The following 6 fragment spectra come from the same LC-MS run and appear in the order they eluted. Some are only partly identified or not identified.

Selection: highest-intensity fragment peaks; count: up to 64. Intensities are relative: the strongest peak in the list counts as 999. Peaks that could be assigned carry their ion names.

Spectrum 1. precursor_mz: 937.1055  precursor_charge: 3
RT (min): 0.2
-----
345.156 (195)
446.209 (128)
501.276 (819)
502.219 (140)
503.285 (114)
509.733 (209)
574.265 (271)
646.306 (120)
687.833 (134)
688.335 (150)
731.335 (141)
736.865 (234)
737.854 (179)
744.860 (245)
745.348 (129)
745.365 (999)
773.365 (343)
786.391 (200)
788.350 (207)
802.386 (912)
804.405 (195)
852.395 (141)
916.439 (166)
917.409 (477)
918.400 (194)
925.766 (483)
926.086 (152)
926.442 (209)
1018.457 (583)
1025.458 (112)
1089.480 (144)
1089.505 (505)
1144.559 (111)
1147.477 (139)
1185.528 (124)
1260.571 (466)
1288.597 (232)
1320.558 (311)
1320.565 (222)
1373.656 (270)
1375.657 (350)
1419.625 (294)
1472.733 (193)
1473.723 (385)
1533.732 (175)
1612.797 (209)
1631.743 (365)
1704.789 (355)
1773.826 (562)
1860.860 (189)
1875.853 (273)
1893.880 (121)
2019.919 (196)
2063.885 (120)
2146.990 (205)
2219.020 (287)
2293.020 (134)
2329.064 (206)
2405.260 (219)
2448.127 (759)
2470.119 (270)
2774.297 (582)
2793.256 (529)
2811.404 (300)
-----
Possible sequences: no reliable match
A peptide near this m/z would explain some peaks: NMVTGAAQM[Oxidation]DGAILVC[Carbamidomethyl]AATDGPM[Oxidation]PQTR (3+, m/z 936.78): 446.209 -> b4 | 501.276 -> y4 | 574.265 -> b6 | 745.365 -> y6 | 773.365 -> b8 | 802.386 -> y7 | 917.409 -> y8 | 1018.457 -> y9 | 1089.505 -> y10 | 1320.565 -> y12

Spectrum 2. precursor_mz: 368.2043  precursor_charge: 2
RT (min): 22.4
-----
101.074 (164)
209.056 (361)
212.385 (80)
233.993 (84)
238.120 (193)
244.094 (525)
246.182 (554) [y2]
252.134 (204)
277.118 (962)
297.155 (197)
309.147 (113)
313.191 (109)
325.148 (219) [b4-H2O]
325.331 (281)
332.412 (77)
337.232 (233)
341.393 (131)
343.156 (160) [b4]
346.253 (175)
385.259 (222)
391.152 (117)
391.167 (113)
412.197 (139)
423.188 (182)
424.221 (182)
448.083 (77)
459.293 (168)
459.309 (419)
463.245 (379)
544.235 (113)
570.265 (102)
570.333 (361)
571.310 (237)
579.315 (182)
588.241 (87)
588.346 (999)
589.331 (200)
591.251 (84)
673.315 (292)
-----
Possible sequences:
1) GDVAFVK | 25%
2) other | 75%

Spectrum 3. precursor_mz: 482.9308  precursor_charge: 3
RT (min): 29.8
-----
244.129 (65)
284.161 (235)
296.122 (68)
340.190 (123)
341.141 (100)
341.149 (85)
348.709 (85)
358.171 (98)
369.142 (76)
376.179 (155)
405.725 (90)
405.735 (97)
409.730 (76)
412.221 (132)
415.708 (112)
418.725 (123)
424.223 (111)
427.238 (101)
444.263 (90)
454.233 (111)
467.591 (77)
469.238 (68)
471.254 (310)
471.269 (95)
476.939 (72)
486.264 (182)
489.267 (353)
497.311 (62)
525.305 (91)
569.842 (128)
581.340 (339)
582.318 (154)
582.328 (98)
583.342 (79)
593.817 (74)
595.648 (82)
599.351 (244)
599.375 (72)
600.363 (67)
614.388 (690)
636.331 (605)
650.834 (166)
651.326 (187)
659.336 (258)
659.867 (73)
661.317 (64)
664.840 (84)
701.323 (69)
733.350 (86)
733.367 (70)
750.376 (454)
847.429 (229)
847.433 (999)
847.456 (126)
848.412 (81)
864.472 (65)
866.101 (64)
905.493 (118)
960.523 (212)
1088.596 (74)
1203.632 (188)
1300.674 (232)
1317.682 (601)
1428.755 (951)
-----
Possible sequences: no confident match

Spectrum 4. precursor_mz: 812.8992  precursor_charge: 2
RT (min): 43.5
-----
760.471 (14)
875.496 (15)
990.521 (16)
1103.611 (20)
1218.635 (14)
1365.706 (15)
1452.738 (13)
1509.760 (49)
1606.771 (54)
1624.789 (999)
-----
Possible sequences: no confident match
A peptide near this m/z would explain some peaks: NGSFDIDDRISLGSK (2+, m/z 812.40): 760.471 -> y7 | 875.496 -> y8 | 990.521 -> y9 | 1103.611 -> y10 | 1218.635 -> y11 | 1365.706 -> y12 | 1452.738 -> y13 | 1509.760 -> y14

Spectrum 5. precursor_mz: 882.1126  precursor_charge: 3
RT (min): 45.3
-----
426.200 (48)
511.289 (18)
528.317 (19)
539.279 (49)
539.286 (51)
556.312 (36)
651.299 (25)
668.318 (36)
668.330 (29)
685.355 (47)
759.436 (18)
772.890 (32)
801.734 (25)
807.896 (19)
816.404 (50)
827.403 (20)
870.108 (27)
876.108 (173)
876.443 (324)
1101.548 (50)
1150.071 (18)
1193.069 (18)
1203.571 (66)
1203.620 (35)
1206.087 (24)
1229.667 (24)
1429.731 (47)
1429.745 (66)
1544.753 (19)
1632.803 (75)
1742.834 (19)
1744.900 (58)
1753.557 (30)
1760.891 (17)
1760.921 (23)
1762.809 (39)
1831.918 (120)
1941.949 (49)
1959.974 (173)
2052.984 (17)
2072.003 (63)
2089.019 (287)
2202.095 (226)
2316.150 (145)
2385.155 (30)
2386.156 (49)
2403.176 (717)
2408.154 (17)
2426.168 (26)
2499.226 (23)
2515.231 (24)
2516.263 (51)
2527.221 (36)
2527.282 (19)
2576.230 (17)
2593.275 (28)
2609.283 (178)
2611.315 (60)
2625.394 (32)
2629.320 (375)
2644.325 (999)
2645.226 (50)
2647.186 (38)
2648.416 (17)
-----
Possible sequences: unassigned

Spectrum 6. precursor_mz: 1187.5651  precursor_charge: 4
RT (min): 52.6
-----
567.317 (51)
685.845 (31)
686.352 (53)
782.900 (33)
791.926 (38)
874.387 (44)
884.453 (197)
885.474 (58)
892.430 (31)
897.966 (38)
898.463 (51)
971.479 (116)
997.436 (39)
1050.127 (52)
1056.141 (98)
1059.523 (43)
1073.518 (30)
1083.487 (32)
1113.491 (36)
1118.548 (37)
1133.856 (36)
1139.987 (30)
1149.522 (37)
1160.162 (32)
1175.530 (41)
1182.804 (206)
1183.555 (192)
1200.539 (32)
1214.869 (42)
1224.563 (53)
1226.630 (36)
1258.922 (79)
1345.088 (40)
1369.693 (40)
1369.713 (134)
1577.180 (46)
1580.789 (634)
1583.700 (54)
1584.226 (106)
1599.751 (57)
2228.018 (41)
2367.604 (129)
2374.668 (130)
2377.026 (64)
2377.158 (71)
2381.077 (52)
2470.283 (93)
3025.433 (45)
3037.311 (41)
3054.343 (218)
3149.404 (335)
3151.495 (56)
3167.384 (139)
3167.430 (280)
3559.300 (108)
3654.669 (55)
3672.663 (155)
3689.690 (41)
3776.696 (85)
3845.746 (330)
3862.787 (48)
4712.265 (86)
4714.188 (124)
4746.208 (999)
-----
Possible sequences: no reliable match

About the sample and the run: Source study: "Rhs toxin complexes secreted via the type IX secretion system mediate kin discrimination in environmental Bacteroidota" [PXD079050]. The analysed material came from Chryseobacterium nematophagum. Conditions of this sample: material: culture supernatant (secreted proteins); genotype: wild type; time: overnight culture; extract: TCA precipitation. Protein cleavage by trypsin. What were the spectra measured on? timsTOF HT.